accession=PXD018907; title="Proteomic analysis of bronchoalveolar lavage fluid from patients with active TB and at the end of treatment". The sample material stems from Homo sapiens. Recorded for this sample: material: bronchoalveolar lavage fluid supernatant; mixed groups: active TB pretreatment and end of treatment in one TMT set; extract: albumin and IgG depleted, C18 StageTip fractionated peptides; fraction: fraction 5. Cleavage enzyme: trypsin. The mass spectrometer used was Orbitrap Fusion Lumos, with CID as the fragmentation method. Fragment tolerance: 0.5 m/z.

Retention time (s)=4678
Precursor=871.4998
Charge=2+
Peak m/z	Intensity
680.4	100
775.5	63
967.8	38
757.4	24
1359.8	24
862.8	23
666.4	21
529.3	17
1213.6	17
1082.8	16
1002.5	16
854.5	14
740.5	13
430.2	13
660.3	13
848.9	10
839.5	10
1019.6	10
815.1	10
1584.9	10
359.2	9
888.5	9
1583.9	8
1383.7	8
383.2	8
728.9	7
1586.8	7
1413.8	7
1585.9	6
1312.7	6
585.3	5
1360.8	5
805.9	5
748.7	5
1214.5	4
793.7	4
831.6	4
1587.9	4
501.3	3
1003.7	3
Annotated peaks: 680.4 -> b8++, 775.5 -> b5+, 967.8 -> y7+, 757.4 -> b5-H2O+, 1359.8 -> b8+, 529.3 -> b3+, 1213.6 -> y9+, 1082.8 -> y8+, 1002.5 -> b7+, 854.5 -> y6+, 740.5 -> y5+, 430.2 -> b2+, 660.3 -> b4+, 359.2 -> b1+, 888.5 -> b6+, 1383.7 -> y11+, 383.2 -> y4+, 728.9 -> b9++, 1312.7 -> y10+, 1360.8 -> b8+ isotope, 805.9 -> b11++, 1214.5 -> y9+ isotope, 501.3 -> a3+
Match: [TMT6plex]-EAVMDINK[TMT6plex]PGPL, 0.99
Chemical formula: C72[13C]8H134N16[15N]2O22S; Precursor error: +0.0 ppm; Explained intensity: 74%; Source protein: Vitamin K-dependent protein S (PROS1, P07225); Termini: one end was not made by the enzyme